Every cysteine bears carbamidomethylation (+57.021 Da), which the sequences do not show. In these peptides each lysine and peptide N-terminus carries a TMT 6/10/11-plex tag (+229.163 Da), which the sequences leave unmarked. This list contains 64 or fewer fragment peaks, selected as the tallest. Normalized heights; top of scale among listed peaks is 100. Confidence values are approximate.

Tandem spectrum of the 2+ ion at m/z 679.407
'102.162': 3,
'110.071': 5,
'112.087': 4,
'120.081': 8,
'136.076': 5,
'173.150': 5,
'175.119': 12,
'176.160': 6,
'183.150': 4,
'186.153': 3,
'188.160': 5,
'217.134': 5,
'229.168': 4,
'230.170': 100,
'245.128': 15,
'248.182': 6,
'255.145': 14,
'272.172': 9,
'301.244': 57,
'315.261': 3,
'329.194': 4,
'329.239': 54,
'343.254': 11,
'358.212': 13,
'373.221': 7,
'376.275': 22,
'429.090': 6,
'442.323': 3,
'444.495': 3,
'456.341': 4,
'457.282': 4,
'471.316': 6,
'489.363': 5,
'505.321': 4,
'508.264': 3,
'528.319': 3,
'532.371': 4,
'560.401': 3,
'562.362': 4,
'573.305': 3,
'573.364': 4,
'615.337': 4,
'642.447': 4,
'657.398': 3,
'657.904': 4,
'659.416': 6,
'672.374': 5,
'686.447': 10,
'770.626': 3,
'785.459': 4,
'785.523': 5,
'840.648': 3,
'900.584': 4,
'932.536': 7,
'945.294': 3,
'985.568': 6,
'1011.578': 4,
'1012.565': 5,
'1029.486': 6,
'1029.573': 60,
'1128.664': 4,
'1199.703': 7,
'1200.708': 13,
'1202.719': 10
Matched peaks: 112.087 imm R-17; 120.081 imm F; 175.119 y1; 217.134 int PF-28; 230.170 tag ion; 245.128 int PF; 255.145 y2-17; 272.172 y2; 301.244 a1; 329.239 b1; 358.212 int PFL; 373.221 y3; 457.282 int PFLV; 528.319 int PFLVA; 573.305 y5; 573.364 b3; 672.374 y6; 686.447 b4; 785.459 y7; 785.523 b5; 932.536 y8; 1011.578 y9-18; 1012.565 y9-17; 1029.573 y9
Proposed sequence: VPFLVAETPR
Confidence: very strong, 99%
PTMs: only the fixed ones | Monoisotopic mass: 1356.7968 Da | Share of listed intensity explained: 66% | Bonds covered: 8 of 9 | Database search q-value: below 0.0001 | From protein: 5'-AMP-activated protein kinase catalytic subunit alpha-1 (Prkaa1, P54645) | Organism: Rattus norvegicus | Observed mass: 1356.799 Da

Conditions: The biological material was derived from Rattus norvegicus. Recorded for this sample: strain: INS-1E; material: cell lysate; medium: Krebs-Ringer bicarbonate HEPES buffer; multiplexed conditions: high glucose 16.7 mM and low glucose 2.5 mM at 5, 30 and 60 min. Digestion protease: trypsin. The instrument in this experiment was LTQ Orbitrap Elite.